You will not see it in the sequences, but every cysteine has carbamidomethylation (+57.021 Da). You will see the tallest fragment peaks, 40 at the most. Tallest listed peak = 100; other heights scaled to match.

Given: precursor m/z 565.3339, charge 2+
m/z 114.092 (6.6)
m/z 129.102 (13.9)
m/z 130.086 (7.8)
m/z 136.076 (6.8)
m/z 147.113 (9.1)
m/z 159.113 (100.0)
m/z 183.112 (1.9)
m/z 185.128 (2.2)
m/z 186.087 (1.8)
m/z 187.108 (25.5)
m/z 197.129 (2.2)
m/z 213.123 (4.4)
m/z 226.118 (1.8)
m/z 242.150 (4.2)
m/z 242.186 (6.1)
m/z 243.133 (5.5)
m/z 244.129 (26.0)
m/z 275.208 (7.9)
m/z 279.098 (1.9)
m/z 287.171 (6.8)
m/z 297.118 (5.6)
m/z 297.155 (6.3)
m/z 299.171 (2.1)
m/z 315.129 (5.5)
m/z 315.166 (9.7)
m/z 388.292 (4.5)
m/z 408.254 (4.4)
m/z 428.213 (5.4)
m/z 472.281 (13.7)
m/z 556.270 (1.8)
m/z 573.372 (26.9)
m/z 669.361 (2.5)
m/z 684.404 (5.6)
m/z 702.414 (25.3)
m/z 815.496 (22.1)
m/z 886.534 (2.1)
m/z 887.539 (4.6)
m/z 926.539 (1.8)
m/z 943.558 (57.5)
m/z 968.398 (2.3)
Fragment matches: 147.11 -> y1 +K, 275.21 -> y2 +K, 388.29 -> y3 +L, 573.37 -> y5 +GQ, 702.41 -> y6 +E, 815.50 -> y7 +L, 408.25 -> y7^2, 886.53 -> y8 +A, 943.56 -> y9 +G, 472.28 -> y9^2, 187.11 -> b2 +SV, 244.13 -> b3 +G, 315.17 -> b4 +A, 129.10 -> y1-H2O, 130.09 -> y1-NH3, 684.40 -> y6-H2O, 226.12 -> b3-H2O, 297.16 -> b4-H2O, 159.11 -> a2, 287.17 -> a4, 185.13 -> internal AL, 186.09 -> internal GQ, 242.15 -> internal QL, 242.19 -> internal LK, 243.13 -> internal LE, 297.12 -> internal EGQ-H2O, 299.17 -> internal GQL, 315.13 -> internal EGQ, 428.21 -> internal LEGQ
Top hit: SVGALEGQLKK, probability 0.99
Modified residues: none | Monoisotopic mass: 1128.6503 Da | Precursor mass error: +2.6 ppm | Matched intensity: 92% | Protein: Cathepsin K (CTSK, P43235) | Protein positions: 144-154 | Taxon: Homo sapiens | Measured neutral mass: 1128.653 Da | Order not fixed by the main ion series: S1-V2, G7-Q8

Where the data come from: Organism: Homo sapiens. Fragmentation method: HCD.